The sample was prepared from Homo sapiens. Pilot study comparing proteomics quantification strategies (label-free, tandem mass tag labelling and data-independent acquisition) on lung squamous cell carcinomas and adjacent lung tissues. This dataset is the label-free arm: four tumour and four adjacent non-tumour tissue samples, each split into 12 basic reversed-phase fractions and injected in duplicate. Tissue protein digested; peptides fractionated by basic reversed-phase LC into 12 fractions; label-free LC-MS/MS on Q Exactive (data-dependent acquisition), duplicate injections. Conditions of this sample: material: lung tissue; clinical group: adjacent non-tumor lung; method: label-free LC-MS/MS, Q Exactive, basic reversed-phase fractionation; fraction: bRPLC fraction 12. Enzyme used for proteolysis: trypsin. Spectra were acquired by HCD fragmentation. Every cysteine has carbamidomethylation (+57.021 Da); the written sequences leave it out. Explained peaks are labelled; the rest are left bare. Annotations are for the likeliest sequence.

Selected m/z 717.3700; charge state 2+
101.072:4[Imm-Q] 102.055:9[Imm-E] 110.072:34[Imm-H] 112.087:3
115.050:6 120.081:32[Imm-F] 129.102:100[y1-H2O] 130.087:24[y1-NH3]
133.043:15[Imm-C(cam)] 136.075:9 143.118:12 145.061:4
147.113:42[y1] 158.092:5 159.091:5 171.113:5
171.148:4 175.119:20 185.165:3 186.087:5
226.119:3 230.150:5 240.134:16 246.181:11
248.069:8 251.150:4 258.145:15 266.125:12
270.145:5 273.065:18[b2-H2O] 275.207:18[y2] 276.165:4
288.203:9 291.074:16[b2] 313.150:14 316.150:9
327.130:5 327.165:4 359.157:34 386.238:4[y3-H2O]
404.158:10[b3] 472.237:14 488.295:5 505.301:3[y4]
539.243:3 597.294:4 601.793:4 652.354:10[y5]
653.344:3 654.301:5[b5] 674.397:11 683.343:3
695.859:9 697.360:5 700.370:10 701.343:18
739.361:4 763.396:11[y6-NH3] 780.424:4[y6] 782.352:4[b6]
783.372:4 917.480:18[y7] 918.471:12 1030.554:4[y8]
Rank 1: [+43.0058]-SCLLHQFTEKK, highly likely
Chemical formula: C62H100N18O19S
Calculated mass: 1432.7133 Da
Organism: Homo sapiens
Neutral mass: 1432.725 Da